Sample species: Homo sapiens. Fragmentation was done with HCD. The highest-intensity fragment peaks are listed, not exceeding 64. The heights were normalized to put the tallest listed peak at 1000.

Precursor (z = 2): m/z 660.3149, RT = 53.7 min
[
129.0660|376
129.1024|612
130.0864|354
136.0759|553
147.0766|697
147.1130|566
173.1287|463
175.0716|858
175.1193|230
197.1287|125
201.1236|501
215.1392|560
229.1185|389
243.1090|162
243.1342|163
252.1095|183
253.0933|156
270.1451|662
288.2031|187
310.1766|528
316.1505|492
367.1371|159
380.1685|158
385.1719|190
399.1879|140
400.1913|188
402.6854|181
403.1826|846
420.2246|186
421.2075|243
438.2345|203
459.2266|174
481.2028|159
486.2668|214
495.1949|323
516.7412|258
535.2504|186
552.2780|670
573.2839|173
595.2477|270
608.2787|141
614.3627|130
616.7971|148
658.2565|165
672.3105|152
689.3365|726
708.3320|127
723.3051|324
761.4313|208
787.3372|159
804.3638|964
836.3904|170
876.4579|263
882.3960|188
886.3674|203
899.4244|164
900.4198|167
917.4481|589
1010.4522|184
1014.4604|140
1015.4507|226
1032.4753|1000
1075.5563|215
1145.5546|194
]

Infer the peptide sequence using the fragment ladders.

The 2+ precursor at m/z 660.3149 corresponds to a neutral mass of 1318.615 Da.

y ions read from the C-terminal end; the starting point is water plus a proton (19.018):
y1 147.1130: +128.0952 = K
y2 310.1766: +163.0636 = Y
y3 438.2345: +128.0579 = Q
y4 552.2780: +114.0435 = N
y5 689.3365: +137.0585 = H
y6 804.3638: +115.0273 = D
y7 917.4481: +113.0843 = L/I
y8 1032.4753: +115.0272 = D
y9 1145.5546: +113.0793 = L/I
Delta (MH+ - last y): 174.07 = a mass that would fit S + S

Reading from the N-terminal end, the b series starts at a proton (1.007):
b2 175.0716: +174.0643 = a mass that would fit S + S
b4 403.1826: +228.1110 = maybe D + L/I, or E + V, or M + P; order not shown
b? 882.3960: +479.2134 = a gap of unknown composition
b? 1010.4522: +128.0562 = Q
The gap from the last b ion to the whole peptide (MH+, less water) is 291.16, which corresponds to maybe K + Y; order not shown

Combined: (174.0643 Da)LDLDHNQYK. These steps give only the mass of each gap. L is written for L/I.

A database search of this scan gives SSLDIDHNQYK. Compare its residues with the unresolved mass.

The gap of 174.0643 is SS, calculated 174.064.
Peptide mass: 1318.615 Da (calculated).

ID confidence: firm, 99%
Peak annotations:
129.1024: y1-H2O
130.0864: y1-NH3
136.0759: Imm-Y
147.0766: a2
147.1130: y1
173.1287: internal SL-CO
175.0716: b2
201.1236: internal SL
229.1185: internal LD
243.1090: internal NQ
252.1095: internal HN
253.0933: internal DH
270.1451: b3-H2O
310.1766: y2
316.1505: internal SLD
367.1371: internal DHN
380.1685: internal HNQ
385.1719: b4-H2O
402.6854: y6(2+)
403.1826: b4
420.2246: y3-H2O
421.2075: y3-NH3
438.2345: y3
459.2266: y7(2+)
481.2028: internal DIDH
495.1949: internal DHNQ
516.7412: y8(2+)
535.2504: y4-NH3
552.2780: y4
573.2839: y9(2+)
616.7971: y10(2+)
672.3105: y5-NH3
689.3365: y5
787.3372: y6-NH3
804.3638: y6
882.3960: b8
900.4198: y7-NH3
917.4481: y7
1010.4522: b9
1014.4604: y8-H2O
1015.4507: y8-NH3
1032.4753: y8
1145.5546: y9